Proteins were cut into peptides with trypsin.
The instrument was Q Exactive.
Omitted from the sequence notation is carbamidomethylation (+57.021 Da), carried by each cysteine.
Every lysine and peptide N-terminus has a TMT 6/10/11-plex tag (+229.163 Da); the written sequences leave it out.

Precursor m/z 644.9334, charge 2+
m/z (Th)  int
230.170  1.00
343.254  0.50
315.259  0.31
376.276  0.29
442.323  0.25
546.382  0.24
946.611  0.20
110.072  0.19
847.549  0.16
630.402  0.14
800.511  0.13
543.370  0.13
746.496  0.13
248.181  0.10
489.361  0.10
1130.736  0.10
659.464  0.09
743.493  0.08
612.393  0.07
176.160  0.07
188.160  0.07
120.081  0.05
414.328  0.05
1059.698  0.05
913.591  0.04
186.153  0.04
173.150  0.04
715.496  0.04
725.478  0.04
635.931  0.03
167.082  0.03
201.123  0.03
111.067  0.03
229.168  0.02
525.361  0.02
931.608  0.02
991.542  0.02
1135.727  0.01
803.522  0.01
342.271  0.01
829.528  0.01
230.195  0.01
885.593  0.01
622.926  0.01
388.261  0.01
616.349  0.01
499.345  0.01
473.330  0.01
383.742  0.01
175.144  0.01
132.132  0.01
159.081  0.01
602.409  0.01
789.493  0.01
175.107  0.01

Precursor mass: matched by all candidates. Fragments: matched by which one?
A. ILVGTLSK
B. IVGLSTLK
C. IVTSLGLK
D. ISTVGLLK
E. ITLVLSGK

Option C.

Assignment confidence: 0.99
Peaks accounted for: 230.17 intact tag; 343.25 b1; 315.26 a1; 376.28 y1; 442.32 b2; 546.38 y3; 946.61 y7; 847.55 y6; 630.40 b4; 800.51 b6; 543.37 b3; 746.50 y5; 489.36 y2; 659.46 y4; 743.49 b5; 612.39 b4-H2O; 414.33 a2; 913.59 b7; 715.50 a5; 725.48 b5-H2O; 635.93 p-H2O++; 201.12 int VT; 525.36 b3-H2O; 829.53 y6-H2O; 885.59 a7; 602.41 a4